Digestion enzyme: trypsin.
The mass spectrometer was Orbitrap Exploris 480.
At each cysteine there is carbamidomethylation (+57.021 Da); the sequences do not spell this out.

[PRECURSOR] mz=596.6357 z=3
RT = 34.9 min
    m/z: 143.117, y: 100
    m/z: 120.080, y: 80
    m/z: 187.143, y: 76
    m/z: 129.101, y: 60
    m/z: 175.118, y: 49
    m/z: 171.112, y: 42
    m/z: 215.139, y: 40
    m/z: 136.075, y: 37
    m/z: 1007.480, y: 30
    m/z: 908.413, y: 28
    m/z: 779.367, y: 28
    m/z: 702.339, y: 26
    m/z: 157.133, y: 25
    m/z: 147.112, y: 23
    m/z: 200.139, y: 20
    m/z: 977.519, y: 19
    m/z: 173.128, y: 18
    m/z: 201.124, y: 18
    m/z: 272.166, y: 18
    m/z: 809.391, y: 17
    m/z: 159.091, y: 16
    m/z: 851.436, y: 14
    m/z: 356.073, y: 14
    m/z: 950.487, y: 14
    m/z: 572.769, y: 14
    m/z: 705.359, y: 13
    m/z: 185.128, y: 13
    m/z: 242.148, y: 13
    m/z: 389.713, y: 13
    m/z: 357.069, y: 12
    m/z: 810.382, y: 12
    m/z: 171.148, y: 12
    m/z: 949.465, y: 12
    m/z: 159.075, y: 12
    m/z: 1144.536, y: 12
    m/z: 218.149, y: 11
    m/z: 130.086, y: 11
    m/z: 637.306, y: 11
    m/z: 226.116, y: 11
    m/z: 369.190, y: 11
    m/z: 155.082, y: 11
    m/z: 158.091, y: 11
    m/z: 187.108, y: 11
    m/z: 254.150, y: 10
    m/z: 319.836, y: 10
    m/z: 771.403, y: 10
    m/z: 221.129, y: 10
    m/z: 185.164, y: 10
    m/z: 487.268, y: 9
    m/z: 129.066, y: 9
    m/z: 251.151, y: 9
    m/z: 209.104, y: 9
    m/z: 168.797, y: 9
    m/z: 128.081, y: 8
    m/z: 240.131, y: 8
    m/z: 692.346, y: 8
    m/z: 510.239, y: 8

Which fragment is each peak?
175.118 -> y1 +R, 487.268 -> y4 +TPN, 779.367 -> y6 +YE, 908.413 -> y7 +E, 1007.480 -> y8 +V, 1144.536 -> y9 +H, 572.769 -> y9²⁺, 702.339 -> y12²⁺ +STA, 809.391 -> y14²⁺ +TI, 171.112 -> b2 +GI, 158.091 -> y1-NH3, 369.190 -> y3-NH3, 254.150 -> b3-H2O, 143.117 -> a2, 136.075 -> immonium Y

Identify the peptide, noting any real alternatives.
GITISTAHVEYETPNR (prob. 0.99)